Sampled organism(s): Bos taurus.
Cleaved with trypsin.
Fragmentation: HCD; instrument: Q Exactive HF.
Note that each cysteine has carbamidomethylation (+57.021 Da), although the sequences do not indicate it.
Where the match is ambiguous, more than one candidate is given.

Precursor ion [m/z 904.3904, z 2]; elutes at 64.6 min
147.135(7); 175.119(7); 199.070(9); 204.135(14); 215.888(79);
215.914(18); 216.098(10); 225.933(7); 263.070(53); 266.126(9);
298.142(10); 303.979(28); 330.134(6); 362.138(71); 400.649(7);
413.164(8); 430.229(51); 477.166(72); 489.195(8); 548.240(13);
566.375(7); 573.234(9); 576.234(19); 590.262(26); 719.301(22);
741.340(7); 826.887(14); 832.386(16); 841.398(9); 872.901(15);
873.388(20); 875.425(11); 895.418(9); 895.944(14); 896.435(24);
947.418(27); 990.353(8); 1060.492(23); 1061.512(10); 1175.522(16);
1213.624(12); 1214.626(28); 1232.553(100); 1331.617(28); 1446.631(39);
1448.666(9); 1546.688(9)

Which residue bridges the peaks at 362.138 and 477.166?
With a residue mass of 115.027, aspartate (D) matches the gap of 115.028.

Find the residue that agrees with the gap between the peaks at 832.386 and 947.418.
That is a gap of 115.032, so it matches aspartate (D) (residue mass 115.027).

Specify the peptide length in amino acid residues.
Residues: 16.

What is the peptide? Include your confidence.
#1 M[+15.9949]DVDVGDIDIECPEGK	confident, 99%

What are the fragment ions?
199.070 b2-CH4SO | 204.135 y2 | 263.070 b2 | 298.142 b3-CH4SO | 362.138 b3 | 430.229 y4 | 477.166 b4 | 548.240 a5 | 573.234 y5-NH3 | 576.234 b5 | 590.262 y5 | 719.301 y6 | 832.386 y7 | 947.418 y8 | 1060.492 y9 | 1175.522 y10 | 1232.553 y11 | 1331.617 y12 | 1446.631 y13

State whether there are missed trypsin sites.
It has none.